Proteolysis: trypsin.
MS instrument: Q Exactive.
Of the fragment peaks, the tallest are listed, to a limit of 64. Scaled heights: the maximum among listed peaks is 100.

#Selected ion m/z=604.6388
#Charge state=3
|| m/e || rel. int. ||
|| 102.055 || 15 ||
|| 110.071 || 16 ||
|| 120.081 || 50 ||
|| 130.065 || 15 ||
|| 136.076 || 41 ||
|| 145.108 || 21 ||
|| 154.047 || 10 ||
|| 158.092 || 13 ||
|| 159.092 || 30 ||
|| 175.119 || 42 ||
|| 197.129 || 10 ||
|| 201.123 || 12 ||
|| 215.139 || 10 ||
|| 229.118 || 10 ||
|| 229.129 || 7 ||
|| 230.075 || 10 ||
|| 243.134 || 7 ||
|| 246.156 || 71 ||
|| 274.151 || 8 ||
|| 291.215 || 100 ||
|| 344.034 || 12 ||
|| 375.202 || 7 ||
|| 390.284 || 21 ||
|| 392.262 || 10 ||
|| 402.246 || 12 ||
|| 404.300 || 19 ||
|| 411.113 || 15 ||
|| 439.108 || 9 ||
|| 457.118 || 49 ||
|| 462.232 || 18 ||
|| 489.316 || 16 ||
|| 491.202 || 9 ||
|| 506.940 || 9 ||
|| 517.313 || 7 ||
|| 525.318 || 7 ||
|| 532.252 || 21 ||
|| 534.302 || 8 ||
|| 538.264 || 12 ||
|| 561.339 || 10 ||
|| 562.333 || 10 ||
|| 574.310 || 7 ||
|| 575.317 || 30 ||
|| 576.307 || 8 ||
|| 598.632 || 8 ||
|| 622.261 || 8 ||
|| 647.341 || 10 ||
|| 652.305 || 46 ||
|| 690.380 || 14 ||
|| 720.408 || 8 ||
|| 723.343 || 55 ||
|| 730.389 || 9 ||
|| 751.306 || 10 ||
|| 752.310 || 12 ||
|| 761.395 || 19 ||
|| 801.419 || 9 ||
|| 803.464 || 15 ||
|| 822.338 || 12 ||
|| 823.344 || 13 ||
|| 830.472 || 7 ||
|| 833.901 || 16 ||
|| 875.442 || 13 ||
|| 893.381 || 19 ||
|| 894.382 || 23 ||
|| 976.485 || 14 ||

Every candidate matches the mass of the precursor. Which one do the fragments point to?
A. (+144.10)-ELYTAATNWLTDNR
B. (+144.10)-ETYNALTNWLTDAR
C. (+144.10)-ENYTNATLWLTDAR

(B)

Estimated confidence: 99%
Fragment matches: {"246.16": "y2", "723.34": "b5", "652.31": "b4", "175.12": "y1", "136.08": "Imm-Y", "159.09": "Imm-W", "575.32": "y5", "145.11": "cleaved tag", "761.40": "y6", "462.23": "y4", "102.06": "Imm-E", "976.49": "y8", "158.09": "y1-NH3", "875.44": "y7", "538.26": "b3", "274.15": "b1", "598.63": "prec-H2O+++", "375.20": "b2", "229.13": "y2-NH3"}